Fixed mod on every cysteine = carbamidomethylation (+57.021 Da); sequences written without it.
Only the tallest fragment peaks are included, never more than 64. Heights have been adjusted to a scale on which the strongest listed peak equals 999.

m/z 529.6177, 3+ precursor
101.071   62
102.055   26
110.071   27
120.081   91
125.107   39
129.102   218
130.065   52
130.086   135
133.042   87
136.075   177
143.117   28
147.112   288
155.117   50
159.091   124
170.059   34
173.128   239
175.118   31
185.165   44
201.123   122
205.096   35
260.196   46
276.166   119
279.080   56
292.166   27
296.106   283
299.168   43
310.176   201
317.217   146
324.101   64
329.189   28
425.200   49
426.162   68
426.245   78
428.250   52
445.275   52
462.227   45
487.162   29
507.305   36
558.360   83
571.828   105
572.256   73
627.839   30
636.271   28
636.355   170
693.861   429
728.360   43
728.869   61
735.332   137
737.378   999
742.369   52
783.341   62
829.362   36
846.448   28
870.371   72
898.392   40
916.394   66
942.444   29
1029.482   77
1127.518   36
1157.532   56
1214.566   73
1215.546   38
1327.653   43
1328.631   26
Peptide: LSDEEREAVLQGLK
ID confidence: confident, 99%
Formula: C67H115N19O25; Intensity explained: 56%; Protein: Enkurin (ENKUR, Q8TC29); Position in protein: 188-201; Measured neutral mass: 1585.831 Da; Order not shown by the fragments: R6-V9
Explained peaks: y13++ 737.378, y12++ 693.861, y1 147.112, a2 173.128, y1-H2O 129.102, y11++ 636.355, y3 317.217, y1-NH3 130.086, b2 201.123, y10++ 571.828, y5 558.360, b9 1029.482, immonium Q 101.071, y13-NH3++ 728.869, y4-NH3 428.250, y4 445.275, y2 260.196, internal LQG 299.168, b12 1327.653, y9++ 507.305, y11-NH3++ 627.839, immonium E 102.055

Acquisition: Taxonomy: Homo sapiens. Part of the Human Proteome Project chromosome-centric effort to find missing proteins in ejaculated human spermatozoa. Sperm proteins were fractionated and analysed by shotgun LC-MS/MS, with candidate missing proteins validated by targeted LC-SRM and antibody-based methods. Experimental condition: material: ejaculated spermatozoa. Peptides were produced with trypsin as the protease. The data were collected using HCD fragmentation.